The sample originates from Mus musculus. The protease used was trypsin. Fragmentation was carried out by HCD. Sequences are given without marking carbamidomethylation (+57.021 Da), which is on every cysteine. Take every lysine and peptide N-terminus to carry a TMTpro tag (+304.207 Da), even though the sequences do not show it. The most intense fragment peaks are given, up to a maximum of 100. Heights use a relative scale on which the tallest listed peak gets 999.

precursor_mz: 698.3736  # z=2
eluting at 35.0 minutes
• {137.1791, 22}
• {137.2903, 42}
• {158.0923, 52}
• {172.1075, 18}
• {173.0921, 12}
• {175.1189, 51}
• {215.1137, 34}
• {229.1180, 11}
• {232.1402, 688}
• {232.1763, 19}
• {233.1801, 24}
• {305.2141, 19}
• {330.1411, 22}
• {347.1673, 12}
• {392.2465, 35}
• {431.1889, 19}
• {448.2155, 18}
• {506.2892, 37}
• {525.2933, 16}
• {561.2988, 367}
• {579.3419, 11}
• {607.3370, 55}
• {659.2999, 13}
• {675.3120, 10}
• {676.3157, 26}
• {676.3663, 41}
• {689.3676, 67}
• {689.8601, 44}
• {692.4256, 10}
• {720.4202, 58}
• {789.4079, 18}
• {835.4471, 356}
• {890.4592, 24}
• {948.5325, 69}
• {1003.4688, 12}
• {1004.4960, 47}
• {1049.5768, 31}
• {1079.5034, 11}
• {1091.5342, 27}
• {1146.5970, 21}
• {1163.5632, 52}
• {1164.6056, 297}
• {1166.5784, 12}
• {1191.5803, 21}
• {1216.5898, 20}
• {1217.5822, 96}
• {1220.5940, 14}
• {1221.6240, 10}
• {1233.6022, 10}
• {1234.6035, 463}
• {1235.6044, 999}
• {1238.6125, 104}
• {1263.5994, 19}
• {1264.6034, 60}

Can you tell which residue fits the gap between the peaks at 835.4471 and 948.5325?
For a gap of 113.0854, the match is leucine or isoleucine (L/I), with residue mass 113.0841.

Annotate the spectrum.
  158.09 y1-NH3
  175.12 y1
  215.11 y2-NH3
  229.12 internal-LD
  232.14 y2
  305.21 intact tag
  330.14 y3-NH3
  347.17 y3
  392.25 b1
  431.19 y4-NH3
  448.22 y4
  506.29 b2
  561.30 y5
  579.34 a3
  607.34 b3
  659.30 y6-NH3
  689.37 p-H2O(2+)
  689.86 p-NH3(2+)
  692.43 a4
  720.42 b4
  789.41 y7
  835.45 b5
  890.46 y8
  948.53 b6
  1004.50 y9
  1049.58 b7
  1146.60 b8-H2O
  1164.61 b8
  1221.62 b9

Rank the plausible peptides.
- SNTLDITDGR: 0.99

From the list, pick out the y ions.
y1, y2, y3, y4, y5, y7, y8 and y9.

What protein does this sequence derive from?
FRY like transcription coactivator (Fryl, F8VQ05), residues 1958 to 1967.